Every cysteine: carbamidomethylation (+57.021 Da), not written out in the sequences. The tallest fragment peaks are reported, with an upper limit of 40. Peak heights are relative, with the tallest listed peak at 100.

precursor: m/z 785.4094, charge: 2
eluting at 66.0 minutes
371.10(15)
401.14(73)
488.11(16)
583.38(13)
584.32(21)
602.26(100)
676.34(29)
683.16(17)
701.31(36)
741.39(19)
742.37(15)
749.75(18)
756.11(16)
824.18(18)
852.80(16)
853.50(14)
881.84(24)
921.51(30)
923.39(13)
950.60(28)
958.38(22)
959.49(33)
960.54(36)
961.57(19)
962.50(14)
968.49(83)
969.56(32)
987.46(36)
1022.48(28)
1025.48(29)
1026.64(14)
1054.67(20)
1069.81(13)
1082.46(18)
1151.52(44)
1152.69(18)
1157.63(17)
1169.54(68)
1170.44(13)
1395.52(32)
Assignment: none found

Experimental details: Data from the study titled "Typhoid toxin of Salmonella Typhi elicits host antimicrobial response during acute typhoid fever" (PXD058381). Sample species: Homo sapiens. Plasma proteomics of human participants challenged with wild-type toxigenic or toxin-negative Salmonella Typhi, compared with uninfected baseline samples. The study asks which host proteins are released in response to typhoid toxin during bacteraemia. The sample: material: blood plasma, immunodepleted of 14 abundant proteins. Proteins were proteolysed with trypsin. Data were collected with CID fragmentation on LTQ Orbitrap Elite. Fragments were measured at unit resolution, so match them within 0.5 m/z.